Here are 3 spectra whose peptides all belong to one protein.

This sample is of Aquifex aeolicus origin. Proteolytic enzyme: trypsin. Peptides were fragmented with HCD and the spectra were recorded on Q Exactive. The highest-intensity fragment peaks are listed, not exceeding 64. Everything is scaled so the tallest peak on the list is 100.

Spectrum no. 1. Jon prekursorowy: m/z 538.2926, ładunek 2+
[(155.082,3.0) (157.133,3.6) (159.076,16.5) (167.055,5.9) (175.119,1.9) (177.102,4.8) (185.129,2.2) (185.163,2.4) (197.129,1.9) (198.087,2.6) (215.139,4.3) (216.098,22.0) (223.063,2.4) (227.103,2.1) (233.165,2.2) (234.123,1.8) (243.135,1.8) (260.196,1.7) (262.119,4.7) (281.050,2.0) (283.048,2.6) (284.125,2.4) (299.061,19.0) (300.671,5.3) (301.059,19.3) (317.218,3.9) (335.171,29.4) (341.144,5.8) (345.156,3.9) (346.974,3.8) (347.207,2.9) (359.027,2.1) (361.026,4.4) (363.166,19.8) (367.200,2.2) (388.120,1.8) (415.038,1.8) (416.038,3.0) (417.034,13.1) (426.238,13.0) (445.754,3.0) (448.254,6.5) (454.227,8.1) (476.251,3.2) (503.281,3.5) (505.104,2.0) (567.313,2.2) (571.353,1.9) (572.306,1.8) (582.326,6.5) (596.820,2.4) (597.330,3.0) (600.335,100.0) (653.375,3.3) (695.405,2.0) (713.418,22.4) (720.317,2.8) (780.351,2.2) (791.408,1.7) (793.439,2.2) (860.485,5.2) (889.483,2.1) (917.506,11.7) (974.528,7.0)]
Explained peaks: {"int(PG)": 155.082, "b(2)": 159.076, "b(3)-H2O": 198.087, "b(3)": 216.098, "y(2)": 260.196, "int(GGF)": 262.119, "int(PGE)": 284.125, "y(6)^2": 300.671, "y(3)": 317.218, "a(4)": 335.171, "int(PGEG)": 341.144, "b(4)-H2O": 345.156, "b(4)": 363.166, "a(5)": 448.254, "int(PGEGI)": 454.227, "b(5)": 476.251, "y(5)": 503.281, "y(6)-H2O": 582.326, "y(6)": 600.335, "y(7)-H2O": 695.405, "y(7)": 713.418, "y(8)": 860.485, "y(9)": 917.506, "y(10)": 974.528}
Proposed peptide: TGGFIPGEGIK, probability 99%

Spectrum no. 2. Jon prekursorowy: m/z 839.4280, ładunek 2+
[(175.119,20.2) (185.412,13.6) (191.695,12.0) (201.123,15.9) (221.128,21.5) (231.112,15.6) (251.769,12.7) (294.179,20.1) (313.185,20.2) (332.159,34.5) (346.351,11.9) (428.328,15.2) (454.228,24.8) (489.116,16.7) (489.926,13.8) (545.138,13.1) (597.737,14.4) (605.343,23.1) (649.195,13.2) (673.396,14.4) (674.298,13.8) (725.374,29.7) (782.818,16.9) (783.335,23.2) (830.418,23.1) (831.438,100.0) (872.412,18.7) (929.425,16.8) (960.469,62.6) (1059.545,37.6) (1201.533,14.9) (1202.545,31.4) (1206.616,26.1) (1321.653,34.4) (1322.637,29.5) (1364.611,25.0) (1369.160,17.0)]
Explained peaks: {"y(1)": 175.119, "a(2)": 201.123, "b(4)-H2O": 454.228, "y(5)": 605.343, "y(12)^2": 725.374, "prec-H2O^2": 830.418, "y(7)": 831.438, "y(8)": 960.469, "y(9)": 1059.545, "y(10)": 1206.616, "y(11)": 1321.653}
Proposed peptide: EVKDFVEPEPIYGR, probability 99%

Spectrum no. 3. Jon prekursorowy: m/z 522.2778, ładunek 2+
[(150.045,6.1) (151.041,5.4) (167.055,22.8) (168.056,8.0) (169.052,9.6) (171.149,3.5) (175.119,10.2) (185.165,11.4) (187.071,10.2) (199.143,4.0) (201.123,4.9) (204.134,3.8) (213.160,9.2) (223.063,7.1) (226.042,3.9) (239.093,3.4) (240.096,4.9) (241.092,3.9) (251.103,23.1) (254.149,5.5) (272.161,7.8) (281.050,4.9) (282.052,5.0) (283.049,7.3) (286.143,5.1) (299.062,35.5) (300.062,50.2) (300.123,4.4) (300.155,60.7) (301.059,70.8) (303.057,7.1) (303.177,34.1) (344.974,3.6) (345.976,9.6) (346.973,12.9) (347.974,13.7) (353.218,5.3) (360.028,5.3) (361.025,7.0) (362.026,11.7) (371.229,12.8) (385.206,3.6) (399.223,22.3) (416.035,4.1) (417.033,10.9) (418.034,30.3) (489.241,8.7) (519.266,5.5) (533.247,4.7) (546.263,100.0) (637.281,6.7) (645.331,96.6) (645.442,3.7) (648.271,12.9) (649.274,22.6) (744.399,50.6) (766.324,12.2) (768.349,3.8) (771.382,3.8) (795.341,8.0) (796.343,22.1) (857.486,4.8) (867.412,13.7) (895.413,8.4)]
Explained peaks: {"int(VV-CO)": 171.149, "y(1)": 175.119, "int(IV-CO)": 185.165, "b(2)": 187.071, "int(VV)": 199.143, "int(IV)": 213.160, "a(3)": 272.161, "b(3)": 300.155, "y(3)": 303.177, "a(4)": 371.229, "b(4)": 399.223, "y(5)": 489.241, "y(6)": 546.263, "y(7)": 645.331, "y(8)": 744.399, "y(9)": 857.486}
Proposed peptide: ADIVVGADGAR, probability 99%

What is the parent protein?
Uncharacterized protein (aq_121, O66521).

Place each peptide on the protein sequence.
ADIVVGADGAR (139-149), EVKDFVEPEPIYGR (226-239), TGGFIPGEGIK (240-250).

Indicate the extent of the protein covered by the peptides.
They account for 36 of the protein's 342 residues (11%).